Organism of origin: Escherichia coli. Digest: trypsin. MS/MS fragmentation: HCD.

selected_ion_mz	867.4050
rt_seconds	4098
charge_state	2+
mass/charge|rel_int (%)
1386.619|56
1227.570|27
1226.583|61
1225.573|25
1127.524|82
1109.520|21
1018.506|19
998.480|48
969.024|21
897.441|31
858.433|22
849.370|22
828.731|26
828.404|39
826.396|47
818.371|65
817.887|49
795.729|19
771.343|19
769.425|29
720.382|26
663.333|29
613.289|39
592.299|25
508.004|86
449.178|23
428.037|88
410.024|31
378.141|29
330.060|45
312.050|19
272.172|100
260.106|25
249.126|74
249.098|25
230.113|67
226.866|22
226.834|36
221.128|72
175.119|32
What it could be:
1) TFVC(cam)VETAYASETQK (secure)
Molecular formula: C75H116N18O27S | Theoretical neutral mass: 1732.7978 Da | Explained intensity: 34% | Bond coverage: 9 of 14 | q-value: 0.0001 | Protein: Putative glucose-6-phosphate 1-epimerase (yeaD, P39173) | Neutral mass: 1732.795 Da | Residues the ladder does not order: T1-F2, S11-K15
Matched peaks: y5 = 592.299; y6 = 663.333; y7 = 826.396; y8 = 897.441; y9 = 998.480; y10 = 1127.524; y11 = 1226.583; y12 = 1386.619; b2 = 249.126; y10-H2O = 1109.520; a2 = 221.128